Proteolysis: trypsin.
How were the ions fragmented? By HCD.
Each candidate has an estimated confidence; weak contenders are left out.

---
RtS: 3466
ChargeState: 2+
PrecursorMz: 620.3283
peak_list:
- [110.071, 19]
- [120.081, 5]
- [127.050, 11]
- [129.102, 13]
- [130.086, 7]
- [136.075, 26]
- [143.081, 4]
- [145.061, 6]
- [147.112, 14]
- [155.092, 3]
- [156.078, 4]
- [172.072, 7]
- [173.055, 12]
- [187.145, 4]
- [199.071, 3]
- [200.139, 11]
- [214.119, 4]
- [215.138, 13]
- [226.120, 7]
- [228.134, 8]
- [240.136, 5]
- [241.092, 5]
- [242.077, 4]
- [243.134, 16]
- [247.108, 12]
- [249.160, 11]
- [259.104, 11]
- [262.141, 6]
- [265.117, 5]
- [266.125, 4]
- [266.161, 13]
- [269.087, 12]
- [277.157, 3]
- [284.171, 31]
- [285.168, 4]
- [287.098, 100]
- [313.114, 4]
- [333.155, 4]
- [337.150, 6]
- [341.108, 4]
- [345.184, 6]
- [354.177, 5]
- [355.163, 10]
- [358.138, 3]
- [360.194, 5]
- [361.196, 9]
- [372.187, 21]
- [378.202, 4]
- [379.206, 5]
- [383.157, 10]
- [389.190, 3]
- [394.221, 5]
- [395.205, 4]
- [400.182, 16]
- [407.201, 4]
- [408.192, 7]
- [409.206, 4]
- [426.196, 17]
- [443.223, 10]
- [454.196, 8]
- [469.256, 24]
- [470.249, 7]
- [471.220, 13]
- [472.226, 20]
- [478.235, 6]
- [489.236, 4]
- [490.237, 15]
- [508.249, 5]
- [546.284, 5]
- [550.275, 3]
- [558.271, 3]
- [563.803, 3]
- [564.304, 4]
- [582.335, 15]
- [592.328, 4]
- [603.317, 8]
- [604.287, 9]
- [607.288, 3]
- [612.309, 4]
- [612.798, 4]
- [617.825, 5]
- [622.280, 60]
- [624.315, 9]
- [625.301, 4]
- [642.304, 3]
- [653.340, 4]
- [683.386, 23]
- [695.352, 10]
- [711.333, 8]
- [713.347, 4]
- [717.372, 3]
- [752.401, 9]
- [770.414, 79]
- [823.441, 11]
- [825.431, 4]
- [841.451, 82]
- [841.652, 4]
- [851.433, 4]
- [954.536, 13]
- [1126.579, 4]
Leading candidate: NGNLASTLGQHK - 99%
Calculated mass: 1238.6367 Da; Mass error: +4.3 ppm; Share of listed intensity explained: 35%; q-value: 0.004; Observed mass: 1238.642 Da; Peptide ends: one end was not made by the enzyme; Order not shown by the fragments: N1-G2, G9-Q10
Peak identities: y8 (841.45), y7 (770.41), y2 (284.17), y4 (469.26), y6 (683.39), immonium H (110.07), y5 (582.34), y1 (147.11), y2-H2O (266.16), y9 (954.54), y1-H2O (129.10), b3-NH3 (269.09), y8-H2O (823.44), y7-H2O (752.40), y1-NH3 (130.09), b2 (172.07), y3-H2O (394.22), y3-NH3 (395.21)